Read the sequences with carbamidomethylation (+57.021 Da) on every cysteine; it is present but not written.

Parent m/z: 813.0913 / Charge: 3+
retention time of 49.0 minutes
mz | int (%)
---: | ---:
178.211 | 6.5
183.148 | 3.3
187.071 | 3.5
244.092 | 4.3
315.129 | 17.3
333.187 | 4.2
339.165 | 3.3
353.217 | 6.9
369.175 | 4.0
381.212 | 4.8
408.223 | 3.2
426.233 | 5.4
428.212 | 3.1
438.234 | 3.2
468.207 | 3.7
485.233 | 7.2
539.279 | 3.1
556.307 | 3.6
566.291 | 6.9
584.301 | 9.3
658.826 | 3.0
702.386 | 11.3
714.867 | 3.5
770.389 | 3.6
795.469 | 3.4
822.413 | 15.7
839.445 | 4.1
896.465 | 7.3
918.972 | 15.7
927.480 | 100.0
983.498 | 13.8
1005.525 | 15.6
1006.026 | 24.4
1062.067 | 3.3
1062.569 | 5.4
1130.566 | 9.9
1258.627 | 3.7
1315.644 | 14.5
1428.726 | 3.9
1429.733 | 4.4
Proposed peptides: {"ADQLGVPLSQLGQFSGHGAQLSAR": "almost certain, 99%"}
PTMs: none; Elemental formula: C105H169N33O34; Calculated mass: 2436.2510 Da; Precursor error: +0.5 ppm; Matched intensity: 88%; Backbone bonds with an ion: 15 of 23; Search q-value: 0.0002; Organism: Mycolicibacterium smegmatis; Residues whose order the peaks leave open: A1-D2, P7-L8, S9-Q10, G18-L21, S22-R24
Matched peaks:
  333.187 y3 +SAR
  702.386 y7
  839.445 y8 +H
  896.465 y9 +G
  983.498 y10 +S
  1130.566 y11 +F
  1258.627 y12 +Q
  1315.644 y13 +G
  1428.726 y14 +L
  714.867 y14++
  822.413 y16++ +SQ
  927.480 y18++ +PL
  1005.525 y20++ +GV
  1062.067 y21++ +L
  187.071 b2 +AD
  315.129 b3 +Q
  428.212 b4 +L
  485.233 b5 +G
  584.301 b6 +V
  770.389 y15-NH3++
  918.972 y18-NH3++
  468.207 b5-NH3
  566.291 b6-H2O
  556.307 a6
  244.092 internal DQ
  426.233 internal PLSQ
  1006.026 y20++ 13C
  1062.569 y21++ 13C
  1429.733 y14 13C

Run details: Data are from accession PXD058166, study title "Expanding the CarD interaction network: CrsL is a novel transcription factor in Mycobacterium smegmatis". Biological source: Mycolicibacterium smegmatis. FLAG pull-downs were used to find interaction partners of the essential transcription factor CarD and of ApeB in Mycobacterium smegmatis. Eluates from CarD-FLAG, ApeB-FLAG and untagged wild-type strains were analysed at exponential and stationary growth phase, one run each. The sample: material: cells; genotype: CarD-FLAG; treatment: anhydrotetracycline induction; dose: 1 ng/mL anhydrotetracycline; time: stationary phase (24 h); medium: Middlebrook 7H9 with 0.2% glycerol and 0.05% Tween 80; extract: anti-FLAG immunoprecipitation eluate. Proteolysis: trypsin. The spectra come from Orbitrap Fusion Lumos, and fragmentation was by HCD.